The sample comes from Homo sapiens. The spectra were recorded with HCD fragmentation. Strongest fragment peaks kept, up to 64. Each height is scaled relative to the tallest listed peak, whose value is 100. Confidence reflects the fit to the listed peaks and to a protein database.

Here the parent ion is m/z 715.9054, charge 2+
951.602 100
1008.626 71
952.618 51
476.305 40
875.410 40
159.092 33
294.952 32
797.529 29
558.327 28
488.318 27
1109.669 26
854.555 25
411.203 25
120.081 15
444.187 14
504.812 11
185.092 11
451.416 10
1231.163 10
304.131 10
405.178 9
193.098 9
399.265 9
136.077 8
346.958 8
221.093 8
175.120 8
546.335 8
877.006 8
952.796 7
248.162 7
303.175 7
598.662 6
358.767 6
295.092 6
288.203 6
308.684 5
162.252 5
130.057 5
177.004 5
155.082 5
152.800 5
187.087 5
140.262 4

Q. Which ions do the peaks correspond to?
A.
  175.120 y1 +R
  288.203 y2 +L
  488.318 y4 +SL
  797.529 y7 +PLV
  399.265 y7++
  854.555 y8 +G
  951.602 y9 +P
  476.305 y9++
  1008.626 y10 +G
  504.812 y10++
  1109.669 y11 +T
  221.093 b2 +GY
  546.335 y11-H2O++
  304.131 b3-H2O
  405.178 b4-H2O
  193.098 a2
  155.082 internal-GP
  136.077 Y immonium

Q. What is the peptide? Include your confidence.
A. GYTTGPGPLVSLLR (0.99)

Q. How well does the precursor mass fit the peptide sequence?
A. Theory gives m/z 715.9037; the error is then +2.3 ppm.

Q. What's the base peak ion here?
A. The ion y9 gives the peak at m/z 951.602; it corresponds to the last 9 residues (PGPLVSLLR), charge 1+.

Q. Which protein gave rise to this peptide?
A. 2-amino-3-ketobutyrate coenzyme A ligase, mitochondrial (GCAT, O75600), residues 273 to 286.